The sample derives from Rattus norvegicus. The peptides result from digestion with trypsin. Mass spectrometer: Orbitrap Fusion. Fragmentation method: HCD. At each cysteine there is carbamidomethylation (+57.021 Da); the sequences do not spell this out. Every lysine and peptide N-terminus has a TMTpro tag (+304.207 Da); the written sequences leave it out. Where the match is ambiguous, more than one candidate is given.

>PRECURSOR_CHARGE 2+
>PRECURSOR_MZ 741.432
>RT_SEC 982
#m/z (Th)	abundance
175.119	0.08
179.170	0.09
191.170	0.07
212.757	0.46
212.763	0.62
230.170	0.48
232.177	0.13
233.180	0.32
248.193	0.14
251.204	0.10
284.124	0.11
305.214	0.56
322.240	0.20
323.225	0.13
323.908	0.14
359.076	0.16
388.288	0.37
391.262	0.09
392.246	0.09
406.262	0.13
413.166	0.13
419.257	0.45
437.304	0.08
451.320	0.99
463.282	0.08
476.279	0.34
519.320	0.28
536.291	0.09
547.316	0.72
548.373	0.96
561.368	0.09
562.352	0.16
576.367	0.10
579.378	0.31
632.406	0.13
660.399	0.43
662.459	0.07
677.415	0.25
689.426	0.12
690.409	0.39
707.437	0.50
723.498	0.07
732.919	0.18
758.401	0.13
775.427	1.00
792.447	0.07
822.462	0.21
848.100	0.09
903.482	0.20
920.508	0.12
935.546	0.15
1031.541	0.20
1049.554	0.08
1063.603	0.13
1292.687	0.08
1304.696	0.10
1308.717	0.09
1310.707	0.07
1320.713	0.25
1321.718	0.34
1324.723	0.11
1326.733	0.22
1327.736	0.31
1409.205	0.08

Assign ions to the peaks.
451.320 = y1+ +K, 579.378 = y2+ +Q, 707.437 = y3+ +Q, 822.462 = y4+ +D, 935.546 = y5+ +L, 1063.603 = y7+ +GA, 419.257 = b1+ +N, 476.279 = b2+ +G, 547.316 = b3+ +A, 660.399 = b4+ +L, 775.427 = b5+ +D, 903.482 = b6+ +Q, 1031.541 = b7+ +Q, 561.368 = y2-H2O+, 562.352 = y2-NH3+, 689.426 = y3-H2O+, 690.409 = y3-NH3+, 758.401 = b5-NH3+, 391.262 = a1+, 519.320 = a3+, 632.406 = a4+, 732.919 = prec-NH3++, 305.214 = whole tag

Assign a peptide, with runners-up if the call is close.
NGALDQQK (99%)

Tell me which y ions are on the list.
y1, y2, y3, y4, y5 and y7.

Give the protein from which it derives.
Nucleoprotein TPR (Tpr, F1MA98), residues 1584 to 1591.

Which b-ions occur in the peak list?
b1, b2, b3, b4, b5, b6 and b7.